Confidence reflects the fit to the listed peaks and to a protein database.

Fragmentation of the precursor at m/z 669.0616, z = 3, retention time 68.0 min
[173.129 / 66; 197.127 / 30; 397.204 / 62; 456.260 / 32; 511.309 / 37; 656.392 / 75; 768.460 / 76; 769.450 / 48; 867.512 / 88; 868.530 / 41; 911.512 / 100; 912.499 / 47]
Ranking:
- SLGVKPSVVINPGTPVEAIK, probability 60%
Measured neutral mass: 2004.163 Da
Assigned peaks: 911.512: y9 | 768.460: b8 | 656.392: y6 | 173.129: a2 | 456.260: y9++ | 197.127: internal-PV

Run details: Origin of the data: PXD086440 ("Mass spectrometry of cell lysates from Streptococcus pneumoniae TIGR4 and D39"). Organisms in this study: Streptococcus pneumoniae TIGR4 and Streptococcus pneumoniae D39. Conditions of this sample: strain: D39; genotype: wild type; material: cell lysate; extract: size-exclusion fractions 4-5, >10 kDa, SDS-PAGE band. Proteolytic enzyme: trypsin. Measured on Q Exactive HF (HCD).